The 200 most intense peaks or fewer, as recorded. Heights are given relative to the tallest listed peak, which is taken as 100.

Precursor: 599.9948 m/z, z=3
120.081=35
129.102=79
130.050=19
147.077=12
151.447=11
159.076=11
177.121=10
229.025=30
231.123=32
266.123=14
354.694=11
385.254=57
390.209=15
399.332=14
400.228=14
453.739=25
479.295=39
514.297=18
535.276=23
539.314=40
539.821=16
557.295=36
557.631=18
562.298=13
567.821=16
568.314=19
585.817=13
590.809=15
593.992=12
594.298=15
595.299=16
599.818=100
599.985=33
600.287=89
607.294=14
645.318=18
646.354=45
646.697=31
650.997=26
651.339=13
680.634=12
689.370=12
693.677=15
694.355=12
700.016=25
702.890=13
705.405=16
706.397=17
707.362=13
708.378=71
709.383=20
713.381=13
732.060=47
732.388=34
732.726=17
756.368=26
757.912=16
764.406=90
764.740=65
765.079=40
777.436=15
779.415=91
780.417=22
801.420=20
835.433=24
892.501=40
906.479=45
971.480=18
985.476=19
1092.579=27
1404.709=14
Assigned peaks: 266.123: int. AGH | 354.694: y6(2+) | 385.254: y3 | 390.209: y7(2+) | 453.739: b8(2+) | 514.297: y4 | 557.295: y15(3+) | 557.631: y15(3+)+i | 593.992: parent-H2O(3+) | 689.370: b6-NH3 | 702.890: y13(2+) | 706.397: b6 | 707.362: b13(2+) | 708.378: y6 | 709.383: y6+i | 757.912: y14-H2O(2+) | 777.436: b7 | 779.415: y7 | 780.417: y7+i | 835.433: y15(2+) | 892.501: y8 | 906.479: b8 | 1092.579: y10
Candidate: KHQALQAEIAGHEPRI
Match probability: 99%
Formula: C78H128N26O23; Matched intensity: 32%; Cleavages seen: 9 of 15; Source protein: Spectrin alpha chain, non-erythrocytic 1 (SPTAN1, Q13813); Residues: 825-840; Stretches of unproven order: H2-Q3, A4-Q6, G11-H12, P14-I16

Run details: The sample was obtained from Homo sapiens. The sample: material: frontal cortex; clinical group: Alzheimer's disease. The protease here was Lys-N. Acquisition details: instrument Orbitrap Eclipse, fragmentation HCD.